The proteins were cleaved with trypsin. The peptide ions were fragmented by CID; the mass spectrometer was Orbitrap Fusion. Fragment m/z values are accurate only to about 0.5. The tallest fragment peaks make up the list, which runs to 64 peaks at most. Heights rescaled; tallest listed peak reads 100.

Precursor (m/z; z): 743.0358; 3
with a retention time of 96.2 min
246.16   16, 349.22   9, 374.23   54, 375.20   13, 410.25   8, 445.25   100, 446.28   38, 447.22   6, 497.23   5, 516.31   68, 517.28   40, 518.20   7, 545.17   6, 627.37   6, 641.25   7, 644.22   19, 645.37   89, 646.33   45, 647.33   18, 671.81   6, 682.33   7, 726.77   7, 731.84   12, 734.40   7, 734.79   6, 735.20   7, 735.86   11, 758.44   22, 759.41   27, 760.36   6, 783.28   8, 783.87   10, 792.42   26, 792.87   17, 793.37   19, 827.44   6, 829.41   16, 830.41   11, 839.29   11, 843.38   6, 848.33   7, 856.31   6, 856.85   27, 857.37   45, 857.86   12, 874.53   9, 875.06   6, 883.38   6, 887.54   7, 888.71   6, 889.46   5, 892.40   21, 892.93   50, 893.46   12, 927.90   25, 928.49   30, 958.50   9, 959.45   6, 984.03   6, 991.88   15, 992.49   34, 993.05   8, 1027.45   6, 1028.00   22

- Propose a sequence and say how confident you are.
  FDFAYGKPLTEAELEAAQAR
Est. probability: 99%
Could also be: none

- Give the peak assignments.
  y4 = 445.25, y6 = 645.37, y5 = 516.31, y3 = 374.23, y6 13C = 646.33, y4 13C = 446.28, b15++ = 856.85, b17++ = 927.90, y7 = 758.44, b16++ = 892.40, b5 = 644.22, y15++ = 792.87, b7 = 829.41, y2 = 246.16, b18++ = 991.88, y3 13C = 375.20, y9 = 958.50, b3 = 410.25, y8 = 887.54, y9 13C = 959.45, y6-H2O = 627.37